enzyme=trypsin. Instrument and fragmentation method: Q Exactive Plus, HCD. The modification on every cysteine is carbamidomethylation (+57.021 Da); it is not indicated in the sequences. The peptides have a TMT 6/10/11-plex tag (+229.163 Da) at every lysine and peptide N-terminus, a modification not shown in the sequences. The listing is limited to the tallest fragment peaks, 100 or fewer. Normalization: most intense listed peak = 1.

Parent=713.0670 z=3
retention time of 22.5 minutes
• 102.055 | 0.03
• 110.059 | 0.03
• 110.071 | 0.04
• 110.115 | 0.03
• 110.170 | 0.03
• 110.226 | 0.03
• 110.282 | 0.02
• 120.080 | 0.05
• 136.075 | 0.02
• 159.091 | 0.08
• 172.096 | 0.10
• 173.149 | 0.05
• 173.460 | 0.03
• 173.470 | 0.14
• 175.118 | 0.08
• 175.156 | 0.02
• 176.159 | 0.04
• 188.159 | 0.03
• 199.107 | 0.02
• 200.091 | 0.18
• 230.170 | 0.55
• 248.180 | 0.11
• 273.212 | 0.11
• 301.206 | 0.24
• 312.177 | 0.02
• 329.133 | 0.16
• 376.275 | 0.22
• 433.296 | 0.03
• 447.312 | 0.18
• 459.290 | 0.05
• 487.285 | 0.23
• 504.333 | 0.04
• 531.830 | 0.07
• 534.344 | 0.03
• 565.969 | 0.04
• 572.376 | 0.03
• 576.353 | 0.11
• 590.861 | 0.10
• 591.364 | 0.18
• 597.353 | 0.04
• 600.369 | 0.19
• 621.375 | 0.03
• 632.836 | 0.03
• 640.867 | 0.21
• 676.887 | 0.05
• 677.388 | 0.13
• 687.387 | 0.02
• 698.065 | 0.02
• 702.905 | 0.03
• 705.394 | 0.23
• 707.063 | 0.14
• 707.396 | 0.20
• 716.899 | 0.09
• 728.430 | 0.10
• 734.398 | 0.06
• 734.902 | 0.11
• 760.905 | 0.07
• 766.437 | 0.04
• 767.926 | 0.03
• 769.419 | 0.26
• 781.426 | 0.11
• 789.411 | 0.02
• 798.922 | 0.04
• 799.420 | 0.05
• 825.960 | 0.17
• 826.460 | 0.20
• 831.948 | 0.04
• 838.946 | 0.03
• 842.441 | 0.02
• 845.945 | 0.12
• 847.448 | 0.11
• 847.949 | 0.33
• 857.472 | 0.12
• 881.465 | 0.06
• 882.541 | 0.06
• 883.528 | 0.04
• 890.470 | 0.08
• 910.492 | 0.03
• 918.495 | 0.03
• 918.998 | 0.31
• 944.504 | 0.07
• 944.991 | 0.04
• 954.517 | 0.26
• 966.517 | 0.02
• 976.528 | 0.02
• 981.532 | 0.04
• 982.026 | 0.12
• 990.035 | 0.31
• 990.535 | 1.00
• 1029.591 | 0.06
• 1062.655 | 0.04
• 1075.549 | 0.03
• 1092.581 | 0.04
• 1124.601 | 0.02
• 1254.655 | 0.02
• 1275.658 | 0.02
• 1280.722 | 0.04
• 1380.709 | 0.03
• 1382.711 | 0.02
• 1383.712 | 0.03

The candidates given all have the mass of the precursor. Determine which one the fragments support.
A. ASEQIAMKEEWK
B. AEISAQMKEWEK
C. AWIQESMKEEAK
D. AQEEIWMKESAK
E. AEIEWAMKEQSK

(C)
Matches among the b and y ions: 4 for A, 4 for B, 23 for C, 8 for D and 5 for E.

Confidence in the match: 0.99
Fragment ions: 376.275: y1 | 447.312: y2 | 576.353: y3 | 705.394: y4 | 1062.655: y5 | 531.830: y5++ | 597.353: y6++ | 1280.722: y7 | 640.867: y7++ | 769.419: y9++ | 825.960: y10++ | 918.998: y11++ | 301.206: b1 | 487.285: b2 | 600.369: b3 | 728.430: b4 | 857.472: b5 | 944.504: b6 | 1075.549: b7 | 716.899: b8++ | 781.426: b9++ | 845.945: b10++ | 881.465: b11++ | 687.387: y4-H2O | 760.905: y9-NH3++ | 910.492: y11-NH3++ | 273.212: a1 | 459.290: a2 | 572.376: a3 | 707.063: p-H2O+++ | 707.396: p-NH3+++ | 102.055: immonium E | 159.091: immonium W | 230.170: intact tag | 826.460: y10++ M+1